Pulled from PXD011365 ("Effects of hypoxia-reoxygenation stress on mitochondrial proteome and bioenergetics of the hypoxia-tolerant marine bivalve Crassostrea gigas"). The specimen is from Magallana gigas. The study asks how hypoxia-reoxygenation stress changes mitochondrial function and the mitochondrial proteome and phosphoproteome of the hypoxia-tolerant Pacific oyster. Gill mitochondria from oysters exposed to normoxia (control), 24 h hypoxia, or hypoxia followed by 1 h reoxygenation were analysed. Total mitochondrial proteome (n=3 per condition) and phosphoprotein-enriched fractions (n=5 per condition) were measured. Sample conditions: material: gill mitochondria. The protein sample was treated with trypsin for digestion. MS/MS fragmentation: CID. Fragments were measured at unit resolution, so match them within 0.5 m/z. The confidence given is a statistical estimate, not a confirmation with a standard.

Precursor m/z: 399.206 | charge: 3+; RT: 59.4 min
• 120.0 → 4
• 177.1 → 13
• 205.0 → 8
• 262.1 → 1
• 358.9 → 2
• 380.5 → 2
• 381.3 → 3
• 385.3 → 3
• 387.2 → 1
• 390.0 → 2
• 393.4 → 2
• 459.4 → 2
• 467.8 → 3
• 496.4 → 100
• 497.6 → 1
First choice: GFGFAGSLFHR
How sure: very likely
Also possible: n/a
PTMs: none
Monoisotopic mass: 1194.5934 Da
Matched intensity: 94%
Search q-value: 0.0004
Measured neutral mass: 1194.596 Da
Peak annotations: y6++ (358.9); y8++ (467.8); y9++ (496.4); y10+++ (380.5); b2 (205.0); b3 (262.1); y7-H2O++ (385.3); a2 (177.1); parent-H2O+++ (393.4); Imm-F (120.0)